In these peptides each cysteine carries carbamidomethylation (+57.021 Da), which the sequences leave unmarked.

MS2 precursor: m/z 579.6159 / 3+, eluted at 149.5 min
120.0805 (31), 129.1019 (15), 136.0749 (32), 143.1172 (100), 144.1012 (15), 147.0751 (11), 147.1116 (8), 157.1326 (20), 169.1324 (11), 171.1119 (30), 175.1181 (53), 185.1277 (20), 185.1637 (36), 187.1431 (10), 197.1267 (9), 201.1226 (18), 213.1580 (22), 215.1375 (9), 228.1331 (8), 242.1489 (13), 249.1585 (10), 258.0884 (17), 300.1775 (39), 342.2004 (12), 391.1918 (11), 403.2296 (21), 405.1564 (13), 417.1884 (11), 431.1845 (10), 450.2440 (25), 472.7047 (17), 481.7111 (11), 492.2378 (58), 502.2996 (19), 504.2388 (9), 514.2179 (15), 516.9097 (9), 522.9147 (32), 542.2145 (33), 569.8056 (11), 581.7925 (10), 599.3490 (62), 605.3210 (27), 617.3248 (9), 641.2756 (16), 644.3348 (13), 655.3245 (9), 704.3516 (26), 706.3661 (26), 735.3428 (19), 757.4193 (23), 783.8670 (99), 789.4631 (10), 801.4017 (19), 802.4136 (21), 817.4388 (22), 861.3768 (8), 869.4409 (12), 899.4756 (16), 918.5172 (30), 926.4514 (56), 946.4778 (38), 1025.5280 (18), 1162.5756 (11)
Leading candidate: AVPCFHVGYTITTDR
Confidence: firm, 99%
PTMs: only the fixed ones | Formula: C77H117N21O23S | Calculated mass: 1735.8352 Da | Mass error: -5.4 ppm | Explained intensity: 50% | Peptide ends: one end was not made by the enzyme
Peaks accounted for: y1 at 175.1181, y3 at 391.1918, y4 at 492.2378, y5 at 605.3210, y6 at 706.3661, y8 at 926.4514, y9 at 1025.5280, y10 at 1162.5756, y10++ at 581.7925, y11++ at 655.3245, y12++ at 735.3428, y13++ at 783.8670, y13+++ at 522.9147, b2 at 171.1119, a2 at 143.1172, internal VP-CO at 169.1324, internal TI-CO at 187.1431, internal VP at 197.1267, internal TI at 215.1375, internal PC at 258.0884, internal PCF at 405.1564, internal PCFH at 542.2145, imm F at 120.0805, imm Y at 136.0749

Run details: The protease used was trypsin. Acquisition: HCD on Q Exactive.